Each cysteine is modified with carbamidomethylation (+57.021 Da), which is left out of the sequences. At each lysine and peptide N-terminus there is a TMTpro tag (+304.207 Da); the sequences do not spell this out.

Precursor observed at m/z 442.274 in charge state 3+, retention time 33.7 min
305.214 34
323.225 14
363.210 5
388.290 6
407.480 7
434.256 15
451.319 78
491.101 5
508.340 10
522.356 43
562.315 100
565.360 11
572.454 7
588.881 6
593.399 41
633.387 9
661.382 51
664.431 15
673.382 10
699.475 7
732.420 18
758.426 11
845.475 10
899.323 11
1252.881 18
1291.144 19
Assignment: EQVAAAK
Est. probability: 0.99
Lower-ranked matches: n/a
Modified residues: only the fixed ones; Explained intensity: 72%; Cleavages seen: 6 of 6; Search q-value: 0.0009; Order not fixed by the main ion series: none
Peak assignments: 562.315 b2, 451.319 y1, 661.382 b3, 522.356 y2, 593.399 y3, 305.214 intact tag, 732.420 b4, 434.256 b1, 664.431 y4, 633.387 a3

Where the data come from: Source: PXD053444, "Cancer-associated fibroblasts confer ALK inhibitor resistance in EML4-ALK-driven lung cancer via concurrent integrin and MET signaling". The sample under study is from Homo sapiens. Urea lysis, reduction/alkylation, Lys-C digestion, TMTpro 16-plex labelling, pooling, high-pH reversed-phase fractionation into 24 concatenated fractions; nanoLC C18 120-min gradient, Q Exactive HF-X, top-20 DDA. Conditions of this sample: run type: fraction series; extract: whole proteome (no phospho-enrichment); tmt channels: vehicle (DMSO) or ALK inhibitor (AL1), monoculture or coculture with fibroblasts, 4 replicates each; fraction: 12.